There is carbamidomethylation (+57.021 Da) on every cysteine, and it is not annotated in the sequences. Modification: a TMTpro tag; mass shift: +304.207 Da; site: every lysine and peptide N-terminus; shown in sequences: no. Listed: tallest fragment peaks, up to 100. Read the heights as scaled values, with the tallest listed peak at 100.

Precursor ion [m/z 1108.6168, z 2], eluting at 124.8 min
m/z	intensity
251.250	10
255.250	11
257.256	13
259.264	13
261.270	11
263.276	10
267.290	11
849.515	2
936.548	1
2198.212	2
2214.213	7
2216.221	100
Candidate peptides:
#1 VNSGAFTGEISPGMIK: about even, 60%
#2 anything else: about even, 40%
Measured neutral mass: 2215.219 Da
Explained peaks: y5 849.515, y6 936.548, prec 2216.221

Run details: Material from Cricetulus griseus was analysed. Sample details: run type: fraction series; strain: CHO-K1 GS; material: cells; extract: tryptic peptides, high pH reversed-phase fraction; fraction: fraction 3. Proteolysis: trypsin. The instrument in this experiment was timsTOF Pro.